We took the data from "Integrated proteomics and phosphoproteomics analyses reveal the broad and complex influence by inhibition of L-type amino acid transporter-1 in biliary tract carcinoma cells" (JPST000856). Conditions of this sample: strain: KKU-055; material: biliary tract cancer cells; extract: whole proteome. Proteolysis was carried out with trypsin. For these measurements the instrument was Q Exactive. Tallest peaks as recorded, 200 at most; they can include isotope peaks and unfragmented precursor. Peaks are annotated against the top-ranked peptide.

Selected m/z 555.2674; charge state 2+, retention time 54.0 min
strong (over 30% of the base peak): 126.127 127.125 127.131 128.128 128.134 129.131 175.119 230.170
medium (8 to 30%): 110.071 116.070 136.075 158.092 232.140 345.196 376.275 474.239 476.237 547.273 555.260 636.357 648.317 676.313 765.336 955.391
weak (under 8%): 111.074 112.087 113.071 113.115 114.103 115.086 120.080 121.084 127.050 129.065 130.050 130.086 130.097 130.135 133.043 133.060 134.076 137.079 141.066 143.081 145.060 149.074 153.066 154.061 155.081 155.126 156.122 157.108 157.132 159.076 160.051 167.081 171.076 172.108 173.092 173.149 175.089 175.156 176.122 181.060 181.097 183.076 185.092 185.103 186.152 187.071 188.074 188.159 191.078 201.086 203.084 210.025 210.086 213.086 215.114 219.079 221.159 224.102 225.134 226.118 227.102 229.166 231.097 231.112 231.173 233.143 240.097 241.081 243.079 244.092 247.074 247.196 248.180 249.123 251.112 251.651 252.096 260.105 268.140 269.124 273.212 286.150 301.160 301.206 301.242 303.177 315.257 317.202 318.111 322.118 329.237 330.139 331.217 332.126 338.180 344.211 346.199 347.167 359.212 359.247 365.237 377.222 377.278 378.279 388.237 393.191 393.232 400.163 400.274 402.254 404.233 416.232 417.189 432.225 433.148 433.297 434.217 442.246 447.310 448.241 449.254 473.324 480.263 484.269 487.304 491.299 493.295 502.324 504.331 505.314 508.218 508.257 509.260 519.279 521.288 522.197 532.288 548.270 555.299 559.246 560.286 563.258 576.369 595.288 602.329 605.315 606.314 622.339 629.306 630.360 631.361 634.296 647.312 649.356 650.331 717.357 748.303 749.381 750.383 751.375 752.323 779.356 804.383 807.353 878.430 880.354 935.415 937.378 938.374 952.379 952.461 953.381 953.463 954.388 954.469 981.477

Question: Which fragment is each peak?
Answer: 127.131 = tag reporter; 128.134 = tag reporter; 129.131 = tag reporter; 127.125 = tag reporter; 126.127 = tag reporter; 128.128 = tag reporter; 230.170 = intact tag; 175.119 = y1; 676.313 = b4; 345.196 = b1; 547.273 = b3; 765.336 = y6; 158.092 = y1-NH3; 476.237 = b2; 648.317 = a4; 434.217 = y3; 286.150 = y2-NH3; 112.087 = R-NH3 immonium; 231.173 = intact tag isotope; 448.241 = a2; 519.279 = a3; 332.126 = internal-MAE; 130.135 = tag reporter; 807.353 = b5; 303.177 = y2; 634.296 = y5; 417.189 = y3-NH3; 157.108 = y1-H2O; 176.122 = y1 isotope; 346.199 = b1 isotope; 779.356 = a5; 563.258 = y4; 748.303 = y6-NH3; 317.202 = a1; 935.415 = b6

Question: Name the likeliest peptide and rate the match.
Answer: [+229.1629]-DMAEMQR - 0.99

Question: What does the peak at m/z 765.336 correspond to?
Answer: It is y6 at m/z 765.336: the last 6 residues (MAEMQR), charge 1+.

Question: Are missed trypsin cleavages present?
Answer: No, none.

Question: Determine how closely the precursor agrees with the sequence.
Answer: Compared with the calculated m/z (555.2677), the error amounts to -0.5 ppm.

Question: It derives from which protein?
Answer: Kinesin-like protein KIF14 (KIF14, Q15058), residues 761 to 767.